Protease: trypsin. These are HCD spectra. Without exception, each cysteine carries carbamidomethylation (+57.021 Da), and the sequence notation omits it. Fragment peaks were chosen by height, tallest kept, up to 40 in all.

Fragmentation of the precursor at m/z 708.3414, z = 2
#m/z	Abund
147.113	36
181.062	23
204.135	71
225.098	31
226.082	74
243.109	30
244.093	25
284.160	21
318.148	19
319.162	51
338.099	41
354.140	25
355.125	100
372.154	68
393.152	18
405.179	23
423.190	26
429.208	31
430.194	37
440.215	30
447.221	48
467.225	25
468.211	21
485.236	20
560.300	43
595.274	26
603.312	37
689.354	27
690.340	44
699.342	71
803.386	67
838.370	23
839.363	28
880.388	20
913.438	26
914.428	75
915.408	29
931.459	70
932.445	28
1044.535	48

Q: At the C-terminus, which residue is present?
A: The residue is lysine (K).

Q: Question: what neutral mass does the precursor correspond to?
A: 1414.668 Da. Working: subtract the proton mass 1.00728 from the m/z, then multiply by 2.

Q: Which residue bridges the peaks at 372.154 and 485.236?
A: The residue mass of leucine or isoleucine (L/I) is 113.084, which matches the gap of 113.082.

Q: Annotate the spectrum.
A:
b3-NH3 355.125
y8-NH3 914.428
b2-NH3 226.082
y2 204.135
precursor-H2O++ 699.342
y8 931.459
b3 372.154
y7 803.386
y3 319.162
y9 1044.535
y4 447.221
y5 560.300
y4-NH3 430.194
y1 147.113
b2-H2O 225.098
y4-H2O 429.208
b2 243.109
b7-NH3 839.363
y6 689.354
y8-H2O 913.438
b3-H2O 354.140
int(NE) 244.093
b4-H2O 467.225
b7-H2O 838.370
b4-NH3 468.211
b4 485.236

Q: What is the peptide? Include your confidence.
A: QNEIQNEIQDGK (prob. 0.99)